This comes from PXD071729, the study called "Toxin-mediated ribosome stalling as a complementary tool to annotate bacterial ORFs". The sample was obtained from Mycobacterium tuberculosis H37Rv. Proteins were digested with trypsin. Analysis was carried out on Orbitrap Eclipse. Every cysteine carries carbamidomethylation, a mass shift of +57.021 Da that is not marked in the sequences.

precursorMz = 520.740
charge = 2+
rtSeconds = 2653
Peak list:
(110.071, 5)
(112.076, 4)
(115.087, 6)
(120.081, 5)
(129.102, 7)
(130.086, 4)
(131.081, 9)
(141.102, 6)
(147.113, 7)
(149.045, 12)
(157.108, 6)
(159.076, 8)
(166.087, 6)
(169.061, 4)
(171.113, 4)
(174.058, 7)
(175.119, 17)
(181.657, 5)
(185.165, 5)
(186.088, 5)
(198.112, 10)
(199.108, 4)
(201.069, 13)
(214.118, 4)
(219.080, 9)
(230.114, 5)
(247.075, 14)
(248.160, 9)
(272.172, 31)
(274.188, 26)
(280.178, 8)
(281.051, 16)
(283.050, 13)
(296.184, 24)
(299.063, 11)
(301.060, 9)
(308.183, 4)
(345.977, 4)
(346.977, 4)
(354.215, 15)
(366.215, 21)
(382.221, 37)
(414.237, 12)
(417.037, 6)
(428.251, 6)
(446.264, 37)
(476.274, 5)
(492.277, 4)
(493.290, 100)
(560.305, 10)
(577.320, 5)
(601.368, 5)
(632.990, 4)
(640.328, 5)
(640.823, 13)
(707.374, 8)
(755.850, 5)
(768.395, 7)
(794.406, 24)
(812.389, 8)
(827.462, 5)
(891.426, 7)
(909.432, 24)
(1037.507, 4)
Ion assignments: 147.113 y1, 248.160 y2, 446.264 y4, 560.305 y5, 707.374 y6, 794.406 y7, 909.432 y8, 247.075 b2, 129.102 y1-H2O, 130.086 y1-NH3, 428.251 y4-H2O, 891.426 y8-H2O, 219.080 a2, 120.081 immonium F
Assignment: MDSFNPTTK
Probability: 99%
Modifications: none; Formula: C44H69N11O16S; Calculated monoisotopic mass: 1039.4644 Da; Explained intensity: 24%; Cleavages seen: 7 of 8; From protein: Chaperone protein ClpB (clpB, P9WPD1); Location: 1-9; Taxon: Mycobacterium tuberculosis; Precursor neutral mass: 1039.465 Da; Stretches of unproven order: P6-T7